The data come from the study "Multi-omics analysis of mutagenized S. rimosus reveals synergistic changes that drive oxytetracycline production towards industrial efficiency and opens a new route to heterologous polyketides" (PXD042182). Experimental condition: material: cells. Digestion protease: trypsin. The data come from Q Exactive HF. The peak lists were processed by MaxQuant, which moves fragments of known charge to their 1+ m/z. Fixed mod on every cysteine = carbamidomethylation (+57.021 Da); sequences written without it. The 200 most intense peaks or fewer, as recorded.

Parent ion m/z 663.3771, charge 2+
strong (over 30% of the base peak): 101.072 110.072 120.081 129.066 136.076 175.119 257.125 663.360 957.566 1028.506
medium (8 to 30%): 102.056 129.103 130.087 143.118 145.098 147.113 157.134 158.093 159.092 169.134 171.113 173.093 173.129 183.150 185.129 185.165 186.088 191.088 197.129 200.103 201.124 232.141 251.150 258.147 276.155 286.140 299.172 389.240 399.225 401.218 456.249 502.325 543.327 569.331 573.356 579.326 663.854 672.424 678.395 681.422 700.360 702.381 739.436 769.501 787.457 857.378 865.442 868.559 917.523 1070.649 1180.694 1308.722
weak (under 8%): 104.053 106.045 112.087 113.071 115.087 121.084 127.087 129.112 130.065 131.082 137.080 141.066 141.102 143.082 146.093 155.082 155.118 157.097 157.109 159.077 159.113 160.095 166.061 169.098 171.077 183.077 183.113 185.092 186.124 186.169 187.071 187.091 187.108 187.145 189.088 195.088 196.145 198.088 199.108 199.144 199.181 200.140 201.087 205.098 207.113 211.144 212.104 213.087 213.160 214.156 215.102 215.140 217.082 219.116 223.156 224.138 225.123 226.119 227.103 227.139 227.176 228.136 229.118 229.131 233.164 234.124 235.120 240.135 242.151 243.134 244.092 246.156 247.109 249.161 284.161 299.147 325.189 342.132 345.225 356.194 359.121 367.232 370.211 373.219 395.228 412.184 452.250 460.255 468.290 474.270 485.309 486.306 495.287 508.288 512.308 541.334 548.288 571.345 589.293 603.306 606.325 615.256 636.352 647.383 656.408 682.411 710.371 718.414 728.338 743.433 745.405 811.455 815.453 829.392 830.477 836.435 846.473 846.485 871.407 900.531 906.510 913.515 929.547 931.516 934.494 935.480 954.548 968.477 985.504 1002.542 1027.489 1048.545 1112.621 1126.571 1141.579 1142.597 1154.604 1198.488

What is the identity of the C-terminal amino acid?
It is arginine (R).

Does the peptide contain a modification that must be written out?
No reportable modification.

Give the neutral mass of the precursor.
Using (m/z − 1.00728) × 2, the mass is 1324.740 Da.

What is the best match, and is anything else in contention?
GADDVVLLGIPTR
Estimated confidence: 99%

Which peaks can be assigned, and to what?
101.072: a2; 129.066: b2; 175.119: y1; 158.093: y1-NH3; 868.559: y8; 769.501: y7; 543.327: y5; 112.087: imm R-NH3; 656.408: y6; 468.290: y4-H2O; 244.092: b3; 373.219: y3; 356.194: y3-NH3; 359.121: b4; 486.306: y4; 129.112: imm R; 157.109: y1-H2O